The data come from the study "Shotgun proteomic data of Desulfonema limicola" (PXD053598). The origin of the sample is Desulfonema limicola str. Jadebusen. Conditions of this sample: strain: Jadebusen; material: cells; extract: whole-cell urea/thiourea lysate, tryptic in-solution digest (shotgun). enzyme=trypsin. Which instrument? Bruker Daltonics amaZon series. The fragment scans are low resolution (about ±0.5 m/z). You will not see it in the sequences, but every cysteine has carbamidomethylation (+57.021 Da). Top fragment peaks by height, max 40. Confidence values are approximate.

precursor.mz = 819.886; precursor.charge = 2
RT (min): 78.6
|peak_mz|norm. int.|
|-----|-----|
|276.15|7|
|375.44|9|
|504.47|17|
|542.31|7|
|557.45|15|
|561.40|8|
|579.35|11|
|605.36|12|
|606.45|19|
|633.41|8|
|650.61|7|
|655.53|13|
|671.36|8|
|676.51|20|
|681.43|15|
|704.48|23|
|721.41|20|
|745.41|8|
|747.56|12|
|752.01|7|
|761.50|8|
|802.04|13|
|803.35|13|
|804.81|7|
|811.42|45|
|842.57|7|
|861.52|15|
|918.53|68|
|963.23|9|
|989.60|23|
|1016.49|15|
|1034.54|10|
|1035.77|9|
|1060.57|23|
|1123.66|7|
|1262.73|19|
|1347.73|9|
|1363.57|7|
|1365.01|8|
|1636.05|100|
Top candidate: YNVSDAAGNAATEVTR
How sure: almost certain
Intensity explained: 53%; Species: Desulfonema limicola; Observed mass: 1637.757 Da; Order taken from the database: Y1-N2, S4-D5, T15-R16
What each peak is:
y2	276.15
y3	375.44
y4	504.47
y5	605.36
y6	676.51
y7	747.56
y8	861.52
y9	918.53
y10	989.60
y11	1060.57
y13	1262.73
y14^2+	681.43
b5	579.35
b7	721.41
b11	1034.54
b14	1363.57
b5-H2O	561.40
b6-NH3	633.41
b7-NH3	704.48
b8-NH3	761.50
b11-H2O	1016.49